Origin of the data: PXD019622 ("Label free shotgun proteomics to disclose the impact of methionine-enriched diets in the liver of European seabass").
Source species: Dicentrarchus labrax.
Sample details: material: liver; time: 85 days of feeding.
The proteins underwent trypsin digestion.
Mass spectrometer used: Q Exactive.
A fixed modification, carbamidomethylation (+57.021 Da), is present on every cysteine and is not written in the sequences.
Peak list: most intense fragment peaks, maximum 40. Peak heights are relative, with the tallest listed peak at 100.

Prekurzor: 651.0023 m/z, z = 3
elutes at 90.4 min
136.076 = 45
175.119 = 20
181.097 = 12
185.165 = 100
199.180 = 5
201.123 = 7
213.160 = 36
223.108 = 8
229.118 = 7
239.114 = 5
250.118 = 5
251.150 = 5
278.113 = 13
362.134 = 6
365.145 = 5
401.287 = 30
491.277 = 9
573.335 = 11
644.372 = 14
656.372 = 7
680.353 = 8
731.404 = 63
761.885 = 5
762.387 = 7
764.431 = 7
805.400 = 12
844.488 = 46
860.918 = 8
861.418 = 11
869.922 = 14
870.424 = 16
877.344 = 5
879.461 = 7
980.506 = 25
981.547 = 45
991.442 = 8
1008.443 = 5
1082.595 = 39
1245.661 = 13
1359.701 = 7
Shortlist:
* IVESYNYTHLSAGDLLR (confidence 0.99)
PTMs: none | Formula: C87H135N23O28 | Monoisotopic mass: 1949.9847 Da | Explained intensity: 87% | Bonds covered: 13 of 16 | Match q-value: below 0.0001 | From protein: UMP-CMP kinase (CMPK1, A0A8P4K2R7) | Protein positions: 46-62 | Organism: Dicentrarchus labrax
Fragment matches:
175.119  y1
401.287  y3
573.335  y5
644.372  y6
731.404  y7
844.488  y8
981.547  y9
491.277  y9 2+
1082.595  y10
1245.661  y11
1359.701  y12
680.353  y12 2+
761.885  y13 2+
805.400  y14 2+
869.922  y15 2+
213.160  b2
860.918  y15-H2O 2+
861.418  y15-NH3 2+
185.165  a2
201.123  int LS
229.118  int VE
239.114  int TH
250.118  int YN-CO
251.150  int HL
278.113  int YN
365.145  int SYN
136.076  immonium Y
762.387  y13 2+ isotope
870.424  y15 2+ isotope